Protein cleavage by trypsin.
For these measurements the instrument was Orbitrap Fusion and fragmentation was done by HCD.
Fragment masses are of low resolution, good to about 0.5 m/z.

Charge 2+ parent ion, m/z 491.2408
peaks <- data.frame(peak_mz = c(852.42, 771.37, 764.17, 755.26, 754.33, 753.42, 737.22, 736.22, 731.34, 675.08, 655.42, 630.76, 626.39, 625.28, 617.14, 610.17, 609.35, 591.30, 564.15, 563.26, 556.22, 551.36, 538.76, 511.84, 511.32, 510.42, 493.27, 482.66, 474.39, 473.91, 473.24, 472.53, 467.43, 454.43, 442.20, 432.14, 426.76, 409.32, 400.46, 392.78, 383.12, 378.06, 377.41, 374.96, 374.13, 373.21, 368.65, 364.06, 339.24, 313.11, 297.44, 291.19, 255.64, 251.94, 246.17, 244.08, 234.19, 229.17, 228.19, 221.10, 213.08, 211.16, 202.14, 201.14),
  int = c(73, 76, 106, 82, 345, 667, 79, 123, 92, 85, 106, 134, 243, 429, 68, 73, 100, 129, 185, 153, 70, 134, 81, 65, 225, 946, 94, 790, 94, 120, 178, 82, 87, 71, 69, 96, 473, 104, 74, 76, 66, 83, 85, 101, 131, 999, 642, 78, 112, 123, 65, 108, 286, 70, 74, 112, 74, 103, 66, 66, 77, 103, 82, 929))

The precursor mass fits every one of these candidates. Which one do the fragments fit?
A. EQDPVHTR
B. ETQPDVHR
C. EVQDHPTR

Chosen: C (EVQDHPTR).

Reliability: very strong
Ion assignments: 201.14: a2 | 211.16: b2-18 | 229.17: b2 | 255.64: y4^2 | 339.24: b3-18 | 373.21: y3 | 374.13: y3+i | 377.41: y6^2 | 426.76: y7^2 | 482.66: parent-18^2 | 493.27: y4-17 | 510.42: y4 | 511.32: y4+i | 591.30: b5-18 | 609.35: b5 | 625.28: y5 | 753.42: y6 | 754.33: y6+i | 852.42: y7